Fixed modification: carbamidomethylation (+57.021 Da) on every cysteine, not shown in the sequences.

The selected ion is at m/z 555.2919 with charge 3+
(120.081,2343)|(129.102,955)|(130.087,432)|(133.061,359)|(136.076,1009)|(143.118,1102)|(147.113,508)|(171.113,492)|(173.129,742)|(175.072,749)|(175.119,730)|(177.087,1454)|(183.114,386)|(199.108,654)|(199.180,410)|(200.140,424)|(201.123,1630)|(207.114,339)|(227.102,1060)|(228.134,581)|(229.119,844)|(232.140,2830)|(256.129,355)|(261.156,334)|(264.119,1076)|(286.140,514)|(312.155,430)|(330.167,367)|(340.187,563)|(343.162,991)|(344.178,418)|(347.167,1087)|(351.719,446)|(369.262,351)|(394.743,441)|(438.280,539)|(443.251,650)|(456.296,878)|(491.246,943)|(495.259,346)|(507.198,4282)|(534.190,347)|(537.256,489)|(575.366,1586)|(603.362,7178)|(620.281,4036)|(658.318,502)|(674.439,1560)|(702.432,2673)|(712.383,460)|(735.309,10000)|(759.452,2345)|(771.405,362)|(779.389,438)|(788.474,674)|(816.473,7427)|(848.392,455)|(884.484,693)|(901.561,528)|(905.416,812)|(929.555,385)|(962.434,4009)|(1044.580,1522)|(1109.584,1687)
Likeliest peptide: RIVSFVGGIDLCDGR 0.50 / RIVSFVGGLDLCDGR 0.50
I/L variants: identical fragment masses.
Assigned peaks, taking the likeliest candidate: 120.081 is F immonium, 143.118 is int. GI-CO, 171.113 is int. GI, 175.119 is y_1, 201.123 is int. ID-CO, 228.134 is int. GGI, 229.119 is int. ID, 232.140 is y_2, 286.140 is int. GID, 343.162 is int. GGID, 347.167 is y_3, 351.719 is b_6(2+), 369.262 is b_3, 438.280 is b_4-H2O, 456.296 is b_4, 507.198 is y_4, 575.366 is a_5, 603.362 is b_5, 620.281 is y_5, 674.439 is a_6, 702.432 is b_6, 735.309 is y_6, 759.452 is b_7, 788.474 is a_8, 816.473 is b_8, 848.392 is y_7, 901.561 is a_9, 905.416 is y_8, 929.555 is b_9, 962.434 is y_9, 1044.580 is b_10

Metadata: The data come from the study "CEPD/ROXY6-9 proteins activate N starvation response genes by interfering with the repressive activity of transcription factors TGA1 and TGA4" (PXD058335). The sample was prepared from Arabidopsis thaliana. Sample conditions: strain: Col-0; material: root; treatment: biotin 150 µM, 1 h; extract: streptavidin pull-down of biotinylated proteins. Enzymatic digestion was performed using trypsin. Instrument = Q Exactive HF. The peak lists were processed by MaxQuant, which moves fragments of known charge to their 1+ m/z.